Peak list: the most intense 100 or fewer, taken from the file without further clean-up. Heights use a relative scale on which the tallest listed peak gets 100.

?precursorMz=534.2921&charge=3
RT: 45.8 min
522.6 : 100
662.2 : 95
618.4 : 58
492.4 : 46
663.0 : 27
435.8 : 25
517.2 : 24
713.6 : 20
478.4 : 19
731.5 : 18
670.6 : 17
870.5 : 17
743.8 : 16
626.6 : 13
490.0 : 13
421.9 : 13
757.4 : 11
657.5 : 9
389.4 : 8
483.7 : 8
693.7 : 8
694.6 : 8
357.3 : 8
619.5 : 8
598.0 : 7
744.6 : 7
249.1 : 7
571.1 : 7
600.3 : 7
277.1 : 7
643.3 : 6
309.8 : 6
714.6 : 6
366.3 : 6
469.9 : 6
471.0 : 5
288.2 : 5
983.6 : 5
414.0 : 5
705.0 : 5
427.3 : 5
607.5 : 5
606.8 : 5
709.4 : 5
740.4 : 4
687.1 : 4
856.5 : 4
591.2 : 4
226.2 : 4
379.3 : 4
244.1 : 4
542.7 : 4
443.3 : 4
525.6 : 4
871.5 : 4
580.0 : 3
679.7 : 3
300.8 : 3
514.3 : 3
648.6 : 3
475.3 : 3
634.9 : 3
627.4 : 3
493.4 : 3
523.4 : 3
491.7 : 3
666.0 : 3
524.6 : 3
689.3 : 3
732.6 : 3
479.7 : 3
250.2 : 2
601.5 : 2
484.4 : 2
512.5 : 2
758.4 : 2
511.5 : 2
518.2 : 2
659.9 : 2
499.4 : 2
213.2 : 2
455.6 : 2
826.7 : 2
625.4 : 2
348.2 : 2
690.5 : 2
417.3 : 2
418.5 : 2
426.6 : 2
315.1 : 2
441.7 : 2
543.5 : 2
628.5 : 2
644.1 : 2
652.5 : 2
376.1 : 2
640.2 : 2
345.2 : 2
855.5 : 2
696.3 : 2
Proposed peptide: DKAQAENLLTQTLR (99%)
Elemental formula: C67H117N21O24 | Theoretical neutral mass: 1599.8580 Da | Mass error: -2.2 ppm | Backbone bonds with an ion: 10 of 13 | Neutral mass: 1599.854 Da | Order not shown by the fragments: A3-Q4, T10-Q11, L13-R14
Peak identities: 288.2 -> y2 | 389.4 -> y3 | 618.4 -> y5 | 731.5 -> y6 | 743.8 -> y13^2 | 244.1 -> b2 | 443.3 -> b4 | 514.3 -> b5 | 643.3 -> b6 | 757.4 -> b7 | 379.3 -> b7^2 | 870.5 -> b8 | 435.8 -> b8^2 | 983.6 -> b9 | 492.4 -> b9^2 | 657.5 -> b12^2 | 670.6 -> y12-18^2 | 226.2 -> b2-18 | 625.4 -> b6-18 | 619.5 -> y5 isotope | 644.1 -> b6 isotope | 732.6 -> y6 isotope | 758.4 -> b7 isotope | 871.5 -> b8 isotope

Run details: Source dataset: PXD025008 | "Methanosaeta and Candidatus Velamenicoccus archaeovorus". Sample conditions: run type: fraction series; organism: Methanosaeta and Candidatus Velamenicoccus archaeovorus (enrichment culture); material: cells; medium: methanogenic medium with limonene as carbon source; fraction: gel slice 10. Digestion enzyme: trypsin. Mass spectrometer: LTQ Orbitrap Velos. Fragmentation method: CID. Expect fragment mass errors of up to 0.5 m/z.